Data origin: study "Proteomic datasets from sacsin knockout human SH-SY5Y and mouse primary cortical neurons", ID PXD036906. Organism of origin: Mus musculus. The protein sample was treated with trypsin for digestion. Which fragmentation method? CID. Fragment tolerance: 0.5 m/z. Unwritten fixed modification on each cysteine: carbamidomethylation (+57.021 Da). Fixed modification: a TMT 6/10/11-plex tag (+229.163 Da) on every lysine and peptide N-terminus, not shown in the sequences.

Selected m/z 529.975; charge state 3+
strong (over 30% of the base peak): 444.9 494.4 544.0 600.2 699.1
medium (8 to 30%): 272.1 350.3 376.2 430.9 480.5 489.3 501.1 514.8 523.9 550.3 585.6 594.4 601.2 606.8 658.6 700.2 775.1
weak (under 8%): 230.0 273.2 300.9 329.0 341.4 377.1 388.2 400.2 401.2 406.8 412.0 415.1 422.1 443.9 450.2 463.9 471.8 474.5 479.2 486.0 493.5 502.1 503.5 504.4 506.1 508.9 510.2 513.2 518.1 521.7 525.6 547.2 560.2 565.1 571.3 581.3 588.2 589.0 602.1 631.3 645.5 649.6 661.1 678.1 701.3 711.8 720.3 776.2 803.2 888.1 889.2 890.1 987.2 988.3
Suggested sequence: AVAGGDEQAAIK
ID confidence: 0.99
Chemical formula: C63[13C]8H120N16[15N]2O22 | Theoretical neutral mass: 1586.9034 Da | Share of listed intensity explained: 32% | Bonds covered: 6 of 11 | Neutral mass: 1586.903 Da
Fragment annotation:
mz,ion
376.2,y1
377.1,y1 iso1
400.2,b2
401.2,b2 iso1
444.9,y6^2+
479.2,b8^2+
489.3,y2
514.8,b9^2+
521.7,y8-18^2+
523.9,precursor-18^3+
550.3,b10^2+ or y9-18^2+
560.2,y3
606.8,b11^2+